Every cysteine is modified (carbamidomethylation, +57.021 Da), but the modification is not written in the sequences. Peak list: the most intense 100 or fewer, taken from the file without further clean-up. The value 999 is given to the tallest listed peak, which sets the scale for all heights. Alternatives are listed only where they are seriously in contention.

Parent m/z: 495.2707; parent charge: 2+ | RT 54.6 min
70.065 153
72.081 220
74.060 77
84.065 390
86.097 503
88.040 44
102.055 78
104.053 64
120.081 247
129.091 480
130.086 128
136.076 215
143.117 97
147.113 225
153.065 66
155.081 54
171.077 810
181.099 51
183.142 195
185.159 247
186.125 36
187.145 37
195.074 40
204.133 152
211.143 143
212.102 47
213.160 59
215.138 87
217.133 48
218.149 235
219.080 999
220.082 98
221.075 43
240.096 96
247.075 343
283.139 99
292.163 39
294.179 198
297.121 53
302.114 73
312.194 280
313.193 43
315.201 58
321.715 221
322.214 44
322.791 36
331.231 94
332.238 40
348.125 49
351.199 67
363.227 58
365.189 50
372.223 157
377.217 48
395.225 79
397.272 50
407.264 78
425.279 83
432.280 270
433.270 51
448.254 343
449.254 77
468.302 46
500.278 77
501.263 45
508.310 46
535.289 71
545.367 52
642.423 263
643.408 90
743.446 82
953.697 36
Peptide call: DMTPITIAK, probability 0.99
PTMs: none
Precursor mass error: +0.5 ppm
Bond coverage: 7 of 8
From protein: Peptidase T (pepT, Q04KS5)
Taxon: Streptococcus pneumoniae
Measured neutral mass: 988.527 Da
Order not shown by the fragments: D1-M2
Ions assigned: [(147.113, "y1"), (218.149, "y2"), (331.231, "y3"), (432.280, "y4"), (545.367, "y5"), (642.423, "y6"), (321.715, "y6^2"), (247.075, "b2"), (348.125, "b3"), (130.086, "y1-17"), (363.227, "y7-18^2"), (88.040, "a1"), (219.080, "a2"), (312.194, "internal TPI"), (425.279, "internal PITI"), (70.065, "imm. P"), (74.060, "imm. T"), (86.097, "imm. L/I"), (104.053, "imm. M"), (220.082, "a2 13C"), (322.214, "y6^2 13C"), (332.238, "y3 13C")]

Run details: The study covers Streptococcus pneumoniae TIGR4 and Streptococcus pneumoniae D39. Sample conditions: strain: TIGR4; genotype: wild type; material: cell lysate; extract: size-exclusion fractions 4-5, >10 kDa, SDS-PAGE band. enzyme=trypsin. Mass spectrometer: Q Exactive HF.